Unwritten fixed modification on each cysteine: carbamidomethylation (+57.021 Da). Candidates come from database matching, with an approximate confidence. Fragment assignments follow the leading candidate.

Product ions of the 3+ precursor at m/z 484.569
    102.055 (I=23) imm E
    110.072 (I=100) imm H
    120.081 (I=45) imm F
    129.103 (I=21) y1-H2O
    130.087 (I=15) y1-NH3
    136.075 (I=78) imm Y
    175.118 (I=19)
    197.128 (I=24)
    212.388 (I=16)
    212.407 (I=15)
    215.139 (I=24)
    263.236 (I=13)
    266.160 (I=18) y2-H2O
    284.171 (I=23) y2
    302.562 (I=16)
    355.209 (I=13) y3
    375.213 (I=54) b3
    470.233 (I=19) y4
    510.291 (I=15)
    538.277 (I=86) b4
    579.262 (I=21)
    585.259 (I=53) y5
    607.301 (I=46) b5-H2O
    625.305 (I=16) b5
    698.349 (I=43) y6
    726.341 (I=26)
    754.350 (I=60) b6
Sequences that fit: {"RAFYSELDDAHK": 0.99}
Mods: none
Elemental formula: C64H94N18O21
Calculated monoisotopic mass: 1450.6841 Da
Matched intensity: 79%
Bonds covered: 8 of 11
Precursor neutral mass: 1450.685 Da
Order not shown by the fragments: R1-F3, H11-K12

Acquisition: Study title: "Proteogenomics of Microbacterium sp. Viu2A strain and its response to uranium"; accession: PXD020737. Source species: Microbacterium sp. Recorded for this sample: strain: Viu2A. Protein cleavage by trypsin. MS used: Q Exactive HF.